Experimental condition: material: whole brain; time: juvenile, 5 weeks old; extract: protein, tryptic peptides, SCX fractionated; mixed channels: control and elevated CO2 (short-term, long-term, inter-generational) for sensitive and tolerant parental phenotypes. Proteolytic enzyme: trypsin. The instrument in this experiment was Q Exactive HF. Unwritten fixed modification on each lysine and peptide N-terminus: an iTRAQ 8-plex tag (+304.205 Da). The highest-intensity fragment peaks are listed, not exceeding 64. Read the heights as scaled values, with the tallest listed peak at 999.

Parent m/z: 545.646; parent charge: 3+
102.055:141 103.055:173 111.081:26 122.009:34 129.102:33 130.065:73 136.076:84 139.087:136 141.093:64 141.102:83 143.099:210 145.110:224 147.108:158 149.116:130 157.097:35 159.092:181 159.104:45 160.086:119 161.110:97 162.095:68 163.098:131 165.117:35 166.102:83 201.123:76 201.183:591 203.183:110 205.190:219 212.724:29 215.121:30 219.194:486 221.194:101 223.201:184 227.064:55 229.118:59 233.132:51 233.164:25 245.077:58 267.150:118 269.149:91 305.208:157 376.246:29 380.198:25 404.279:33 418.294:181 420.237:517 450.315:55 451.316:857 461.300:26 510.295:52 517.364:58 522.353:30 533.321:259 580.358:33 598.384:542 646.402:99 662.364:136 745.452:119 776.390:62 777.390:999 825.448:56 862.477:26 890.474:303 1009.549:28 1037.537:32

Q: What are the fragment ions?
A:
imm(E) 102.055
int. DL-CO 201.123
int. ED-H2O 227.064
int. DL 229.118
int. ED 245.077
b1 420.237
y1 451.316
b2 533.321
y2 598.384
b3 662.364
y3 745.452
b4 777.390
a5 862.477
b5 890.474
a6 1009.549
b6 1037.537

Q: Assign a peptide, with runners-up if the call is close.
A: DIEDLFFK
Probability: 99%

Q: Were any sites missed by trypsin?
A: Zero.

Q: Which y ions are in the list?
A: y1, y2 and y3.

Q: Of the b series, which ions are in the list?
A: b1, b2, b3, b4, b5 and b6.